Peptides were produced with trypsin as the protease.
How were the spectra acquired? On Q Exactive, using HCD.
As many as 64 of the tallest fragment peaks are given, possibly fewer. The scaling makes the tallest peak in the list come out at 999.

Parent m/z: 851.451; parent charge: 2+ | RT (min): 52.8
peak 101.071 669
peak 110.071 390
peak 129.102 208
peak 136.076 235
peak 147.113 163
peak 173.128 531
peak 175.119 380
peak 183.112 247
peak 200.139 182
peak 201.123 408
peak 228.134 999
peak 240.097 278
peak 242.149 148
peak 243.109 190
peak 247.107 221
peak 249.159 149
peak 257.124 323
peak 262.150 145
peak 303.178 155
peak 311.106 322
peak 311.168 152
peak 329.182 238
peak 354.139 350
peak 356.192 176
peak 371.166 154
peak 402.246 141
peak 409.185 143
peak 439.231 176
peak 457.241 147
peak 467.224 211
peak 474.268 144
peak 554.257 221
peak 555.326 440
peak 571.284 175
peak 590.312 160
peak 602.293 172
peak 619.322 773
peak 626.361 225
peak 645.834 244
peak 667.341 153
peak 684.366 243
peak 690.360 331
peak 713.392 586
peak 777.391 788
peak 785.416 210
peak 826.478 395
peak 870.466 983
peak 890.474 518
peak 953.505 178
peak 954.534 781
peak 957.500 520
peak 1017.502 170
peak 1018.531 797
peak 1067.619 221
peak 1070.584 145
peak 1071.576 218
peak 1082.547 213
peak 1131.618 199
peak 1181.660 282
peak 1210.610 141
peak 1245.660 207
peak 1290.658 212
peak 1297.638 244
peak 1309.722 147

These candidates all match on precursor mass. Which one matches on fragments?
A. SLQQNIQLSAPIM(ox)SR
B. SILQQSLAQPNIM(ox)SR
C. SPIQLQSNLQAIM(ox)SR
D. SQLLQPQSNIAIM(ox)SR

Candidate A. Ion types: b and y; matched: 15 for A, 4 for B, 3 for C and 4 for D.

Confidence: confident
Fragment matches: imm Q (101.071), a2 (173.128), y1 (175.119), b2-H2O (183.112), b2 (201.123), y2 (262.150), b3-H2O (311.168), b3 (329.182), int(QNI) (356.192), int(QQN) (371.166), y3 (409.185), b4-H2O (439.231), b4 (457.241), b5-NH3 (554.257), y5-CH4SO (555.326), b5 (571.284), y5-NH3 (602.293), y5 (619.322), y6-CH4SO (626.361), b6-NH3 (667.341), b6 (684.366), y6 (690.360), y7-CH4SO (713.392), y7 (777.391), y8-CH4SO (826.478), y8 (890.474), y9-CH4SO (954.534), y9 (1018.531), y10-CH4SO (1067.619), y10 (1131.618), y11-CH4SO (1181.660), y11 (1245.660), y12-CH4SO (1309.722)